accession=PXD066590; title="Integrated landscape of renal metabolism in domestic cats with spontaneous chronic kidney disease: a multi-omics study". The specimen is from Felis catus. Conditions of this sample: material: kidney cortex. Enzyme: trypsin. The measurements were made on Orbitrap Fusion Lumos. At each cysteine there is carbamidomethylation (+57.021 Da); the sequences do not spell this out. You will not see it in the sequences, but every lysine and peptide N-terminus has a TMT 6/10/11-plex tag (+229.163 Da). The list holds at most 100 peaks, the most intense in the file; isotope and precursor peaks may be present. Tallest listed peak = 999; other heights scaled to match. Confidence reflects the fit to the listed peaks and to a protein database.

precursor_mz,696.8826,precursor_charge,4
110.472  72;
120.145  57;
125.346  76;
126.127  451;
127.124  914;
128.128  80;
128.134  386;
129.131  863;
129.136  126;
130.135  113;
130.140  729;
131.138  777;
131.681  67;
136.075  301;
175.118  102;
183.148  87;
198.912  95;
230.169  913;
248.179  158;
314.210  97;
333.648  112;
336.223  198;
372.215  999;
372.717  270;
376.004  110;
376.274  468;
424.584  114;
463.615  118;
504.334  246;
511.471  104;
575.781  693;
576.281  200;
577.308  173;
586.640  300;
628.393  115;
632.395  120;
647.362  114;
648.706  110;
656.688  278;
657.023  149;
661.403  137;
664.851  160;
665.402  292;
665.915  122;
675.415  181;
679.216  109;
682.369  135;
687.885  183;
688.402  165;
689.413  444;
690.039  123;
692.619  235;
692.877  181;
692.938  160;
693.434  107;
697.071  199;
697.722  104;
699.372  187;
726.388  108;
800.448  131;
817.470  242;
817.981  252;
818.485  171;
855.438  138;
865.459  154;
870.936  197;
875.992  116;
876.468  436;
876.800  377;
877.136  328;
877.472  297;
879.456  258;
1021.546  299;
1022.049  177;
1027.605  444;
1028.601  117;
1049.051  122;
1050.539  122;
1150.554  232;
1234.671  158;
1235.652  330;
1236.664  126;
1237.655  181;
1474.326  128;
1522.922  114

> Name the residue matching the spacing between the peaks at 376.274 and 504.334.
It works out to 128.060, which fits glutamine (Q) (residue mass 128.059).

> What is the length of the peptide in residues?
Its length is 17 residues.

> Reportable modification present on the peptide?
The answer is no.

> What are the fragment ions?
376.274 is y1, 504.334 is y2, 632.395 is y3, 689.413 is y4, 817.470 is y5, 1027.605 is y7, 692.938 is y8^2, 1021.546 is y13^2, 628.393 is b3, 372.215 is b4^2, 1150.554 is b7, 575.781 is b7^2, 879.456 is b10^2, 586.640 is b10^3, 656.688 is b12^3, 699.372 is b13^3, 800.448 is y5-17, 855.438 is b5-17, 870.936 is b10-17^2, 692.619 is precursor-17^4, 136.075 is Imm-Y, 230.169 is tag ion, 126.127 is reporter ion, 127.124 is reporter ion, 128.128 is reporter ion, 128.134 is reporter ion, 129.131 is reporter ion, 129.136 is reporter ion, 130.135 is reporter ion, 130.140 is reporter ion, 131.138 is reporter ion, 372.717 is b4^2+i, 576.281 is b7^2+i, 657.023 is b12^3+i, 693.434 is y8^2+i, 1022.049 is y13^2+i, 1028.601 is y7+i

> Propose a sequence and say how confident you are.
ERIDEYDYSKPIQGQQK - 99%

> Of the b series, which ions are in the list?
b3, b4, b7, b10, b12 and b13.